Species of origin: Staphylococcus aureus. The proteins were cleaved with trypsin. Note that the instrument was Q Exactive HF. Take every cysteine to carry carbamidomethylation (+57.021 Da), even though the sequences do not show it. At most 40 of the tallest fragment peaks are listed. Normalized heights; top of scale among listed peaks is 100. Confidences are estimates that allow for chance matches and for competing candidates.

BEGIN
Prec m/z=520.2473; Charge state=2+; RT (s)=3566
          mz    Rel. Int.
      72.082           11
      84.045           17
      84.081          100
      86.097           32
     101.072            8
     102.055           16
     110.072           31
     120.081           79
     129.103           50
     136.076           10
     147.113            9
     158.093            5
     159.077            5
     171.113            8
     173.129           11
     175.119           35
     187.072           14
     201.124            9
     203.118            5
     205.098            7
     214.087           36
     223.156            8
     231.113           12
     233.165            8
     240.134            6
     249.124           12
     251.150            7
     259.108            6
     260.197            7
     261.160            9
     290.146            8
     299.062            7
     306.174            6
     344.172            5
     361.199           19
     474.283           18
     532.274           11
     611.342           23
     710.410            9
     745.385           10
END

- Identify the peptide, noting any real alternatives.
  FM[Oxidation]NVLEDR
Probability correct: 0.99

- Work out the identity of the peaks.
  immonium V = 72.082, immonium E-H2O = 84.045, immonium L/I = 86.097, immonium E = 102.055, immonium F = 120.081, y1-NH3 = 158.093, y1 = 175.119, b2-CH4SO = 231.113, y2 = 290.146, y4 = 532.274, y6 = 745.385

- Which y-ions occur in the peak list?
  y1, y2, y4 and y6.

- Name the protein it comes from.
  6-phosphogluconate dehydrogenase, decarboxylating (G0Z46_12745, A0A6G4QI60), residues 116 to 123 (other genes whose proteins hold it: 1).